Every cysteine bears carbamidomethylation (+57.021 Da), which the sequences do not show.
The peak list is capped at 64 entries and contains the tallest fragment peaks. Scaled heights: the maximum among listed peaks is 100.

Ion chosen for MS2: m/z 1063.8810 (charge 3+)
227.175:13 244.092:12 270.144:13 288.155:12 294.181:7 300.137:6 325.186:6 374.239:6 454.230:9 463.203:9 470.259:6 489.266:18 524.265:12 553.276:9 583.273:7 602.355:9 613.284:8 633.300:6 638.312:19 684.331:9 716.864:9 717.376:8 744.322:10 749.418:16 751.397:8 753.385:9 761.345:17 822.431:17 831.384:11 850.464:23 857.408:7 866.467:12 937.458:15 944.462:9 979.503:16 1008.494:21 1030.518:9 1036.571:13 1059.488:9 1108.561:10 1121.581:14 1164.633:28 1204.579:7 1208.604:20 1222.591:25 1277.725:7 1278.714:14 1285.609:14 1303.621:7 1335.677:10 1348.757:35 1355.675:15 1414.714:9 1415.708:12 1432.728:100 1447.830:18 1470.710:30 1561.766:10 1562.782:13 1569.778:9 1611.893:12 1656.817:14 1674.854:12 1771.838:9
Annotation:
mz,ion
374.239,y3
489.266,y4
602.355,y5
749.418,y6
850.464,y7
979.503,y8
1108.561,y9
1222.591,y10
1335.677,y11
1432.728,y12
716.864,y12++
1561.766,y13
1674.854,y14
288.155,b3
761.345,b7
1030.518,b10
1303.621,b13
1204.579,y10-H2O
1414.714,y12-H2O
1415.708,y12-NH3
1121.581,y20-NH3++
270.144,b3-H2O
613.284,b6-NH3
744.322,b7-NH3
857.408,b8-NH3
1285.609,b13-H2O
227.175,int(LL)
244.092,int(NE)
325.186,int(PLN)
454.230,int(EPLN)
583.273,int(PLNEE)
1562.782,y13 isotope
Sequences that fit:
1. SSLLDNMIGVGDTVLLEPLNEETFIDNLK: 99%
Chemical formula: C140H229N33O49S; Monoisotopic mass: 3188.6163 Da; Error: +1.5 ppm; Backbone bonds with an ion: 16 of 28; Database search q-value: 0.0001; Source protein: Unconventional myosin-Ib (Myo1b, Q05096); Species: Rattus norvegicus; Neutral mass: 3188.621 Da; Order not fixed by the main ion series: S1-L3, L4-M7, I8-V10, G11-T13, V14-L15, N27-K29

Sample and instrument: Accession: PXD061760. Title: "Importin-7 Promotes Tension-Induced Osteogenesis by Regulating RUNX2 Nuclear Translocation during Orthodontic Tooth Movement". The sample comes from Rattus norvegicus. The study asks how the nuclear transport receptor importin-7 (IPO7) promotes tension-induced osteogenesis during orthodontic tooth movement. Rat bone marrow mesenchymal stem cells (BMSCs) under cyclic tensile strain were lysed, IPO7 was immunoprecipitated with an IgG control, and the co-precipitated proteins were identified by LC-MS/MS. Experimental condition: material: bone marrow mesenchymal stem cells (lysate); pull-down: anti-IPO7 antibody; extract: immunoprecipitate. Digest: trypsin. The instrument was Q Exactive. The peak lists were processed by MaxQuant, which moves fragments of known charge to their 1+ m/z.